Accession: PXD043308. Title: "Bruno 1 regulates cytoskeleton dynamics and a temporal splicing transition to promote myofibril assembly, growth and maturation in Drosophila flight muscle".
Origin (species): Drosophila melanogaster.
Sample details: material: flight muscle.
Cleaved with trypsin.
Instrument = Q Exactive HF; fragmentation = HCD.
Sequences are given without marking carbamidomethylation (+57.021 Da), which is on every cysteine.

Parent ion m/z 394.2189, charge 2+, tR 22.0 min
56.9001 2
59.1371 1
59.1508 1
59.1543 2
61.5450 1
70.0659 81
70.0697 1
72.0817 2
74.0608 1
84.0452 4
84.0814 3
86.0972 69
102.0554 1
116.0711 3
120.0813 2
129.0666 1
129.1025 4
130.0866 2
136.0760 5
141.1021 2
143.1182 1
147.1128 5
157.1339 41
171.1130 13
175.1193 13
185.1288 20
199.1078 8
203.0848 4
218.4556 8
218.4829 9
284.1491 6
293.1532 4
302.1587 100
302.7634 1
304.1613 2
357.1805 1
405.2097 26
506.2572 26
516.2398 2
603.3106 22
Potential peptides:
* LAPTTER (prob. 0.98)
PTMs: none | Formula: C33H58N10O12 | Error: -0.4 ppm | Taxon: Drosophila melanogaster | Observed mass: 786.423 Da
Marked peaks: Imm-P 70.07 | Imm-T 74.06 | Imm-E-H2O 84.05 | Imm-L/I 86.10 | Imm-E 102.06 | a2 157.13 | internal PT-CO 171.11 | y1 175.12 | b2 185.13 | internal PT 199.11 | y5-H2O^2+ 293.15 | y5^2+ 302.16 | y2 304.16 | y3 405.21 | y4 506.26 | y5 603.31